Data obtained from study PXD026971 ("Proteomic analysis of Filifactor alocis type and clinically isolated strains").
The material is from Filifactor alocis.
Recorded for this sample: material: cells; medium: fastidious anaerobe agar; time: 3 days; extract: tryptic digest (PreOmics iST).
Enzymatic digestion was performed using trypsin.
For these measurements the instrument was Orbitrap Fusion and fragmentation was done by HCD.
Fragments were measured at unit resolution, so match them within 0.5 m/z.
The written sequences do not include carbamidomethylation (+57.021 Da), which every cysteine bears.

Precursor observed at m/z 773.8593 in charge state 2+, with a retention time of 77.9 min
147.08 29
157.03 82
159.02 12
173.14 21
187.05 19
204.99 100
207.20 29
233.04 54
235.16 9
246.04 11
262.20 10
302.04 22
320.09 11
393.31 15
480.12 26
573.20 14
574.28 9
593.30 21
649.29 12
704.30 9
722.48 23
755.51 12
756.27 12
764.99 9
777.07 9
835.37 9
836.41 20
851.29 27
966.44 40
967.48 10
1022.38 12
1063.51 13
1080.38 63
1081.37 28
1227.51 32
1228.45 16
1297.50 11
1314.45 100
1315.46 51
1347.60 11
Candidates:
* TMSFNDEELSFVK (prob. 99%)
Modified residues: none; Formula: C68H103N15O24S; Calculated mass: 1545.7021 Da; Error: +1.3 ppm; Share of listed intensity explained: 70%; Bonds covered: 11 of 12; Protein match: Ribosome-binding ATPase YchF (ychF, D6GR42); Position in protein: 177-189; Neutral mass: 1545.704 Da
Interpreted peaks: y(11) at 1314.45 | a(2) at 204.99 | y(9) at 1080.38 | b(2) at 233.04 | y(11) 13C at 1315.46 | y(8) at 966.44 | y(10) at 1227.51 | y(1) at 147.08 | y(9) 13C at 1081.37 | y(7) at 851.29 | y(4) at 480.12 | y(6) at 722.48 | b(3)-H2O at 302.04 | y(5) at 593.30 | y(10) 13C at 1228.45 | y(3) at 393.31 | y(9)-NH3 at 1063.51 | y(11)-NH3 at 1297.50 | b(3) at 320.09 | y(2) at 246.04 | y(8) 13C at 967.48 | p-H2O++ at 764.99 | y(6)-H2O at 704.30